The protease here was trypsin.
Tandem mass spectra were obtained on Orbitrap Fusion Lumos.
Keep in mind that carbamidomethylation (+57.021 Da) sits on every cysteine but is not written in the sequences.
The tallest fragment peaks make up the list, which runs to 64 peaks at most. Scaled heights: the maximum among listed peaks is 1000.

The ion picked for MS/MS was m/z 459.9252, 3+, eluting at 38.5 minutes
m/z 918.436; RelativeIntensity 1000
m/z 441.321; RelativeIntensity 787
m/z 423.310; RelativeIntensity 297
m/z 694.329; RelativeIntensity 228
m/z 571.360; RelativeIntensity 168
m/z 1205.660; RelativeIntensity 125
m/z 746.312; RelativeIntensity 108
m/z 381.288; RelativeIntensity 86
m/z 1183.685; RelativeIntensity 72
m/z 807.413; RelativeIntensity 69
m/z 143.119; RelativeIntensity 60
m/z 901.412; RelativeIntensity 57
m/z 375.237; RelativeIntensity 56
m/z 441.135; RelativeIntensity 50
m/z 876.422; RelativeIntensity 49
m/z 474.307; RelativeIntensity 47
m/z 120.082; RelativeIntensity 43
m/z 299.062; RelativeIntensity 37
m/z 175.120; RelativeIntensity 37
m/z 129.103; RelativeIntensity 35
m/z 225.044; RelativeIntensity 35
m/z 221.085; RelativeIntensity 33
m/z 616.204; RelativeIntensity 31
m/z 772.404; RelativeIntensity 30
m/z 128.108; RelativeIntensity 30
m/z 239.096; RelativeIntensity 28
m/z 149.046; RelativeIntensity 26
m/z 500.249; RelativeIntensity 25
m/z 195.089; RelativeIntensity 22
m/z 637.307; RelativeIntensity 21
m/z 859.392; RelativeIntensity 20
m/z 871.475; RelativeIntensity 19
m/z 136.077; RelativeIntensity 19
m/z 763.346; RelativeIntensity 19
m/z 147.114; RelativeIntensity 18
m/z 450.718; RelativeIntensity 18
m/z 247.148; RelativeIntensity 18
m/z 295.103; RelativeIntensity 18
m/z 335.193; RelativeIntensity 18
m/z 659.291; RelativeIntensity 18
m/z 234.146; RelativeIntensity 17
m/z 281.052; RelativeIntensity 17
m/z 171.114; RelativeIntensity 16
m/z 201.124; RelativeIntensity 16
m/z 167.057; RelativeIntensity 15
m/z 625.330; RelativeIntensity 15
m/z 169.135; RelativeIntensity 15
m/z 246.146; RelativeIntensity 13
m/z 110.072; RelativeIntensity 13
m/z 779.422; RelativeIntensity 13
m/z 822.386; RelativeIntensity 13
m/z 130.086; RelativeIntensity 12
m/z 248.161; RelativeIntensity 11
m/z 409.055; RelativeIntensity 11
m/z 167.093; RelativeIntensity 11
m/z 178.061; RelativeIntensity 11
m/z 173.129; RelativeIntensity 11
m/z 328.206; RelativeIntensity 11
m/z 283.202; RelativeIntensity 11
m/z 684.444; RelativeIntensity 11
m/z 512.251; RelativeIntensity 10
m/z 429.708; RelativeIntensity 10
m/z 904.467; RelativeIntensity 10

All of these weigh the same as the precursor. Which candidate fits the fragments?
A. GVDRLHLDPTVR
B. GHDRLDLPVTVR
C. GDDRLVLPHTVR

Selected: B, GHDRLDLPVTVR. For the b and y ions, the match counts are 2 for A, 10 for B and 2 for C.

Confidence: confident, 99%
Fragment assignments: 110.072 [Imm-H]; 167.093 [a2]; 175.120 [y1]; 195.089 [b2]; 375.237 [y3]; 474.307 [y4]; 571.360 [y5]; 684.444 [y6]; 694.329 [b6]; 779.422 [a7]; 807.413 [b7]; 904.467 [b8]; 1183.685 [y10]